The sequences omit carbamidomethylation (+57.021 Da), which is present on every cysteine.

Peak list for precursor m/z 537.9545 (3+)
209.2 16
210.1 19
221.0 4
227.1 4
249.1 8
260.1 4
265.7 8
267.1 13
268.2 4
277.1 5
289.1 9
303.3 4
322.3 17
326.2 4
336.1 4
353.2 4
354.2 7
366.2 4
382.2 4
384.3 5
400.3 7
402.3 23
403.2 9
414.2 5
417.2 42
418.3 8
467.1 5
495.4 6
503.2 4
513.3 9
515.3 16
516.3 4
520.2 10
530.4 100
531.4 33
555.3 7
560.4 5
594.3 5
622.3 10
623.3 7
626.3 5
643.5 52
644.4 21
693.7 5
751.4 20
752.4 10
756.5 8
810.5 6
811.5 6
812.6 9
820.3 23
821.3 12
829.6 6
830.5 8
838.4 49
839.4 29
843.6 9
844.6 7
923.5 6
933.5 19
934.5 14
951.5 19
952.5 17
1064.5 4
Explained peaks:
  303.3 y2+ +RK
  417.2 y3+ +N
  530.4 y4+ +L
  265.7 y4++
  643.5 y5+ +L
  322.3 y5++
  756.5 y6+ +L
  843.6 y7+ +S
  555.3 y9++ +HE
  693.7 y11++ +FE
  227.1 b2+ +EP
  503.2 b4+ +FE
  400.3 y3-NH3+
  513.3 y4-NH3+
  622.3 b5-H2O+
  751.4 b6-H2O+
  838.4 b7-H2O+
  951.5 b8-H2O+
  1064.5 b9-H2O+
  209.2 b2-H2O+ or y3++
  418.3 y3+ iso1
  531.4 y4+ iso1
  644.4 y5+ iso1
  752.4 b6-H2O+ iso1
  839.4 b7-H2O+ iso1
Top hit: EPFEHESLLLNRK
Confidence in the match: confident, 99%
Mods: none
Precursor error: +0.0 ppm
Intensity explained: 60%
Backbone bonds with an ion: 8 of 12
Protein: Helicase ARIP4 (RAD54L2, Q9Y4B4)
Protein positions: 944-956
Species: Homo sapiens
Order not fixed by the main ion series: E1-P2, F3-E4, H5-E6, R12-K13

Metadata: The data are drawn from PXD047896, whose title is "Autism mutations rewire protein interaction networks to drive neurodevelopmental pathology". The sample was sourced from Homo sapiens. Enzyme used for proteolysis: trypsin. The peptide ions were fragmented by HCD. Low-resolution MS/MS; allow 0.5 m/z on fragment masses.